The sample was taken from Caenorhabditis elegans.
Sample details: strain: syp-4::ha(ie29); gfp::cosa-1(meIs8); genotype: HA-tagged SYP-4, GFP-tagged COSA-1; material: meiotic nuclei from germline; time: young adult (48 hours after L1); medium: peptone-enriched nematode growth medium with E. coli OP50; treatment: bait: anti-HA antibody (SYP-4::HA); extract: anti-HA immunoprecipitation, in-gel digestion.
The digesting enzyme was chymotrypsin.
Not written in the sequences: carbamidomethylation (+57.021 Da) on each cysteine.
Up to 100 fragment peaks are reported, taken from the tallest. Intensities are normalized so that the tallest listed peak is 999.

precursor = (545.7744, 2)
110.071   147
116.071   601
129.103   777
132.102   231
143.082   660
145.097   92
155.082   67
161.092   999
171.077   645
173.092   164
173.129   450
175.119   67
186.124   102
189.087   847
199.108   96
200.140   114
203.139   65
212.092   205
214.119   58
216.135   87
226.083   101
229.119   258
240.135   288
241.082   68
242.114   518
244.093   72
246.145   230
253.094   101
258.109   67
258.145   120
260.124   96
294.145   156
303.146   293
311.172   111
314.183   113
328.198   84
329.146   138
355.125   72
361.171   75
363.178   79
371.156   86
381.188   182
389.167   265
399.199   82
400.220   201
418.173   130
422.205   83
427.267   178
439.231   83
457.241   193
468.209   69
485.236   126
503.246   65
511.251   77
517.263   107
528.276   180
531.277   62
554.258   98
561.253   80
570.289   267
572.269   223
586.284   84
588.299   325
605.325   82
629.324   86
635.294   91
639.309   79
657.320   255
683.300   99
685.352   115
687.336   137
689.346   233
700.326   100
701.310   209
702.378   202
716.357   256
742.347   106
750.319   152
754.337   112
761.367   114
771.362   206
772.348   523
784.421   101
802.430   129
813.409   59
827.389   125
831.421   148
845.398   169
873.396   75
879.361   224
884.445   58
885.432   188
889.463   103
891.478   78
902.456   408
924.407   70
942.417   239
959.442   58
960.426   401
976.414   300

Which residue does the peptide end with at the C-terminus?
Leucine or isoleucine, L/I.

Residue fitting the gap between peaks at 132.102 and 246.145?
That is a gap of 114.043, so it matches asparagine (N) (residue mass 114.043).

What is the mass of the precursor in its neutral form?
Computed: 1089.534 Da. Method: (m/z − 1.00728) × 2.

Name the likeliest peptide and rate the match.
STAEKAQENL, 99%

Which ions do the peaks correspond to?
mz,ion
132.102,y1
161.092,a2
171.077,b2-H2O
189.087,b2
229.119,y2-NH3
242.114,b3-H2O
246.145,y2
260.124,b3
328.198,KAQ internal
329.146,AQE internal
361.171,a4
371.156,b4-H2O
389.167,b4
400.220,AEKA internal
457.241,EKAQ internal
485.236,y4-H2O
503.246,y4
517.263,b5
570.289,b6-H2O
588.299,b6
685.352,y6-NH3
702.378,y6
716.357,b7
813.409,y7-H2O
827.389,b8-H2O
831.421,y7
845.398,b8
884.445,y8-H2O
885.432,y8-NH3
902.456,y8
942.417,b9-NH3
959.442,b9

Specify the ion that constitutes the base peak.
For m/z 161.092, the assignment is a2: the first 2 residues (ST), charge 1+, minus CO.

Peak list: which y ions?
y1, y2, y4, y6, y7 and y8.

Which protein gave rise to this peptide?
Nop domain-containing protein (nol-58, O45012), residues 33 to 42.

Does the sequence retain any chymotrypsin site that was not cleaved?
The peptide contains none.